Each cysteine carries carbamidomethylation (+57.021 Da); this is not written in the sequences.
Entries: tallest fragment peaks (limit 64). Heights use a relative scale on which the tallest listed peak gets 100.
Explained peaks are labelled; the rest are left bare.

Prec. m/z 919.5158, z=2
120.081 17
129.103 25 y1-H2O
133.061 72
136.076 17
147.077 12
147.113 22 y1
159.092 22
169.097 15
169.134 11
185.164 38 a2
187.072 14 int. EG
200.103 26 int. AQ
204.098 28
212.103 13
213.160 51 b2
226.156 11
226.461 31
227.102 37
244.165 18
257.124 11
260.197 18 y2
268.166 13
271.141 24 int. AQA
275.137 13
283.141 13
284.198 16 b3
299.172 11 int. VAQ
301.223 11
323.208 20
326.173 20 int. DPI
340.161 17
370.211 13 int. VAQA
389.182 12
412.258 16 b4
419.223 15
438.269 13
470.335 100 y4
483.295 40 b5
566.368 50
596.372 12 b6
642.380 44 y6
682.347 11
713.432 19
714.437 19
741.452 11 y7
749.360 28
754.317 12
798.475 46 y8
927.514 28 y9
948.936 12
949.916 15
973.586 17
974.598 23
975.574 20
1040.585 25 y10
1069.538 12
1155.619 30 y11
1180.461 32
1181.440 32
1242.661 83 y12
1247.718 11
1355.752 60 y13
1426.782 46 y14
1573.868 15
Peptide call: LVAQALSDLEGVGDPIIK
Posterior probability: 99%
Precursor error: -1.4 ppm
Share of listed intensity explained: 52%
Backbone bonds with an ion: 14 of 17
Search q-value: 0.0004
Measured neutral mass: 1837.017 Da
Residues whose order the peaks leave open: L1-V2, G13-D14, P15-I16

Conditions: The protease used was trypsin. Acquired on orbitrap with HCD.